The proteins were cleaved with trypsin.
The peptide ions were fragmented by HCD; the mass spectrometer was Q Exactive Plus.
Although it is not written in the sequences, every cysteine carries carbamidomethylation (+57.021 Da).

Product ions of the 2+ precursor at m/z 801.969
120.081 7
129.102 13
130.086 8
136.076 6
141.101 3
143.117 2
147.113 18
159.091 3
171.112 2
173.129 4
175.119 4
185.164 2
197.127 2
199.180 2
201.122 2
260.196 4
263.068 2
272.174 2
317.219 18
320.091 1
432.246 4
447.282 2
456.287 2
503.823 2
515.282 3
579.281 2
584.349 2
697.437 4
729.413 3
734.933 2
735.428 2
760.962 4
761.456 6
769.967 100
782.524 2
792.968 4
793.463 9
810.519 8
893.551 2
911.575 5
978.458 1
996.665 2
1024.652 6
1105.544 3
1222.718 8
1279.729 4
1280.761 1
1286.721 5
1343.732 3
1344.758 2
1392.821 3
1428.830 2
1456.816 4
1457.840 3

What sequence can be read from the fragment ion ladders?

The precursor m/z of 801.969 at charge 2+ translates to a neutral mass of 1601.923 Da.

Start at 19.018 (water plus a proton) and follow the y series from the C-terminus:
y1 147.113: +128.095 = K
y2 260.196: +113.083 = L/I
y3 317.219: +57.023 = G
y4 432.246: +115.027 = D
y5 579.281: +147.035 = M(+15.99)
Subtracting the last y ion from MH+: 1023.65 = an open gap

b ions in order from the N-terminus, measured from a proton (1.007):
b 456.287: +455.280 = an open gap
b 584.349: +128.062 = Q
b 697.437: +113.088 = L/I
b 810.519: +113.082 = L/I
b 911.575: +101.056 = T
b 1024.652: +113.077 = L/I
b 1286.721: +262.069 = a gap, perhaps D + M(+15.99), or M + M
b 1343.732: +57.011 = G
b 1456.816: +113.084 = L/I
From the last b ion to the whole peptide (MH+ - H2O): 128.10 = K

From these steps alone: <gap 455.280>QLLTLM[Oxidation]DGLK. L stands for leucine or isoleucine, which have the same mass.

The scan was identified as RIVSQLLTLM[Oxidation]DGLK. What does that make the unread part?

455.280 Da is RIVS, whose residues add up to 455.286.
Its calculated mass is 1601.917 Da, and the precursor gives 1601.923.

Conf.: 99%
Fragment assignments: 147.113 -> y1; 260.196 -> y2; 317.219 -> y3; 432.246 -> y4; 579.281 -> y5; 456.287 -> b4; 584.349 -> b5; 697.437 -> b6; 810.519 -> b7; 911.575 -> b8; 1024.652 -> b9; 1286.721 -> b11; 1343.732 -> b12; 1456.816 -> b13; 129.102 -> y1-H2O; 130.086 -> y1-NH3; 515.282 -> y5-CH4SO; 729.413 -> y7-CH4SO; 1428.830 -> y13-H2O; 893.551 -> b8-H2O; 447.282 -> b8-H2O^2; 503.823 -> b9-H2O^2; 1222.718 -> b11-CH4SO; 1279.729 -> b12-CH4SO; 1392.821 -> b13-CH4SO; 782.524 -> a7; 769.967 -> prec-CH4SO^2; 792.968 -> prec-H2O^2; 793.463 -> prec-NH3^2; 320.091 -> int. M[Oxidation]DG